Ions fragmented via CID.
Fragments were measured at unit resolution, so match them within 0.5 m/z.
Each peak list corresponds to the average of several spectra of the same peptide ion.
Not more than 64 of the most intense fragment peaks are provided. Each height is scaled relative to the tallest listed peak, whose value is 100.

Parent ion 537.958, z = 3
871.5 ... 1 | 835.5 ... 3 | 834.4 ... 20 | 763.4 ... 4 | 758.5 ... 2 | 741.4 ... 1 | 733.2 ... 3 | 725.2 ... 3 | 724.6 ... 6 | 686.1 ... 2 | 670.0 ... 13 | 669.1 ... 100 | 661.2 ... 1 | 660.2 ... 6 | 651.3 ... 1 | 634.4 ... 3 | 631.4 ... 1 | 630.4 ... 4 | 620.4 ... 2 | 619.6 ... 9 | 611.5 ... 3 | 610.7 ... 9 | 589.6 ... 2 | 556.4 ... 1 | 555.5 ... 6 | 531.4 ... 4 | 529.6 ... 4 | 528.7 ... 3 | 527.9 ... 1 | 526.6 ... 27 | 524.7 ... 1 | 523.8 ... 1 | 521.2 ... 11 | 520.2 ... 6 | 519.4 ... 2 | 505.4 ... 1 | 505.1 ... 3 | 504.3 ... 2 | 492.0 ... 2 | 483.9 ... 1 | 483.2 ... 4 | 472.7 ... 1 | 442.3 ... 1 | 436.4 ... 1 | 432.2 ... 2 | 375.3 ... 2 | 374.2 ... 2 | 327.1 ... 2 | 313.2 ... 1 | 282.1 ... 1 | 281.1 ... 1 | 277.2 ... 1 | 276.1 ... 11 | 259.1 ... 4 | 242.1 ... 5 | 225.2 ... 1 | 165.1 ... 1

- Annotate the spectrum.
  432.2 (y3) | 531.4 (y4) | 630.4 (y5) | 758.5 (y6) | 505.1 (y8++) | 555.5 (y9++) | 619.6 (y10++) | 669.1 (y11++) | 733.2 (y12++) | 276.1 (b2) | 492.0 (b8++) | 259.1 (b2-NH3) | 610.7 (y10-H2O++ or y10-NH3++) | 631.4 (y5 isotope)

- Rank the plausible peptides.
  FQVQTHLQVVQER
Certainty: 0.99

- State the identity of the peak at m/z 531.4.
  The ion y4 accounts for m/z 531.4: the last 4 residues (VQER), charge 1+.

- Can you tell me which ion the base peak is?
  The ion y11++ accounts for m/z 669.1: the last 11 residues (VQTHLQVVQER), charge 2+.

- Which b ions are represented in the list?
  b2 and b8.

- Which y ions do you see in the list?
  y3, y4, y5, y6, y8, y9, y10, y11 and y12.